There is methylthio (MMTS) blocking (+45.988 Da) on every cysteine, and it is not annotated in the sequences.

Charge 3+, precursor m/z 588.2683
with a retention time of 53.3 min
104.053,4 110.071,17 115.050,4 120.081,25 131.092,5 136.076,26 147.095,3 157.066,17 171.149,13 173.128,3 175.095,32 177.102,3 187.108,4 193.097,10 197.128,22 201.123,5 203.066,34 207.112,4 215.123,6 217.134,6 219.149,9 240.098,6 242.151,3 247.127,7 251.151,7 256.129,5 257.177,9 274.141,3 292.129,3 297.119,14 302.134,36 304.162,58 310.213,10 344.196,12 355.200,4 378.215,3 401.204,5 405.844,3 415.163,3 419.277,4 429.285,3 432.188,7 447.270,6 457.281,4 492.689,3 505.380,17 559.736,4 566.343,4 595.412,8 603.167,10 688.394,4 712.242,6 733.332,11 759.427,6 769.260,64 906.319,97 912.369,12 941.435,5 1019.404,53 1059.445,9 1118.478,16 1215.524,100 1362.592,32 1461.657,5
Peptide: SDVVFPVLHGSCGDER
Chance of being right: 99%
Modified residues: only the fixed ones | Calculated monoisotopic mass: 1761.7814 Da | Explained intensity: 66% | Cleavages seen: 10 of 15 | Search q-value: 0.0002 | Measured neutral mass: 1761.783 Da
Annotated peaks: {"H immonium": 110.071, "F immonium": 120.081, "int PV": 197.128, "b2": 203.066, "int LH": 251.151, "a3": 274.141, "b3": 302.134, "y2": 304.162, "int PVL": 310.213, "int VFP": 344.196, "b4": 401.204, "int PVLH": 447.270, "int FPVL": 457.281, "y10++": 559.736, "y6": 712.242, "y7": 769.260, "y8": 906.319, "y9": 1019.404, "y10": 1118.478, "y11": 1215.524, "y12": 1362.592, "y13": 1461.657}

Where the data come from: Organism(s): Acipenser baerii. Protease used: trypsin. The mass spectrometer was Orbitrap Exploris 480.